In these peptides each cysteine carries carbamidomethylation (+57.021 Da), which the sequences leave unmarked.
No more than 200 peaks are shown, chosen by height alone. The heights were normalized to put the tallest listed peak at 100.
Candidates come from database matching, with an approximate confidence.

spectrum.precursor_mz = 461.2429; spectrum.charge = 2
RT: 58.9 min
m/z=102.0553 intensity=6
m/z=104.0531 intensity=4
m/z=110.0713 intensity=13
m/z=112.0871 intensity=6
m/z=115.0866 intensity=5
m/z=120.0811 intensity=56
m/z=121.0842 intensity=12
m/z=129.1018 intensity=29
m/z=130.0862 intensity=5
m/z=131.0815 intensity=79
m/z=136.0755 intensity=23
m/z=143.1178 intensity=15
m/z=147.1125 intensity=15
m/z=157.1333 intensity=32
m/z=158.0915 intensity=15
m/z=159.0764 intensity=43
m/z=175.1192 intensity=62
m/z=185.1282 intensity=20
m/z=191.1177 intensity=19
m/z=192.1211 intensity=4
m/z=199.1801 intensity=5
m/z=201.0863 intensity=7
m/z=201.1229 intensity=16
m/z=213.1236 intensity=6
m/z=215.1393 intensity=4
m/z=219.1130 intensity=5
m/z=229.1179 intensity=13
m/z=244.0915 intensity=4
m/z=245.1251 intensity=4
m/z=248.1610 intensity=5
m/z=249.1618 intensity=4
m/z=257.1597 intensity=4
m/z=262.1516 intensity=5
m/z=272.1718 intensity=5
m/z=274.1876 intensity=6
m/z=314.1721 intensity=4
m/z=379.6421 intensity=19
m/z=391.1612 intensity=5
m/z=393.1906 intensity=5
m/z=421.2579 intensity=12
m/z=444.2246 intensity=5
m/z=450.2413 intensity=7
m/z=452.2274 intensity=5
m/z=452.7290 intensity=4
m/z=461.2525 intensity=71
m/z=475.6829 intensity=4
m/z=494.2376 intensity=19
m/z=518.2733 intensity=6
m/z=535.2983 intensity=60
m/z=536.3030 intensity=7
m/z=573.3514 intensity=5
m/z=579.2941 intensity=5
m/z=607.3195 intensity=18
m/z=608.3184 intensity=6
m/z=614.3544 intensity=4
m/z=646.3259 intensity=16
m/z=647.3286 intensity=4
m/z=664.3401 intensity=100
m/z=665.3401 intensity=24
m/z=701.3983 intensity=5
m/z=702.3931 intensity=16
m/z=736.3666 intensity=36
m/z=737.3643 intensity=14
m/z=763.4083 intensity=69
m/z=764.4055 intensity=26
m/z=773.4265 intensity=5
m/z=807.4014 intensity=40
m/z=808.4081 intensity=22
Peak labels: 175.1192 is y1 +R | 274.1876 is y2 +V | 421.2579 is y3 +F | 535.2983 is y4 +N | 664.3401 is y5 +E | 763.4083 is y6 +V | 159.0764 is b2 +SA | 158.0915 is y1-NH3 | 257.1597 is y2-NH3 | 518.2733 is y4-NH3 | 646.3259 is y5-H2O | 131.0815 is a2 | 201.1229 is VE-CO internal | 229.1179 is VE internal | 244.0915 is EN internal | 391.1612 is ENF internal | 102.0553 is Imm-E | 112.0871 is Imm-R-NH3 | 120.0811 is Imm-F | 121.0842 is Imm-F iso1 | 536.3030 is y4 iso1 | 647.3286 is y5-H2O iso1 | 665.3401 is y5 iso1 | 764.4055 is y6 iso1
Proposed peptides:
#1 SAVENFVR, probability 99%
Mods: none
Calculated mass: 920.4716 Da
Precursor mass error: -0.4 ppm
Intensity explained: 54%
Order not shown by the fragments: S1-A2

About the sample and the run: Digestion: trypsin. Which instrument? Q Exactive.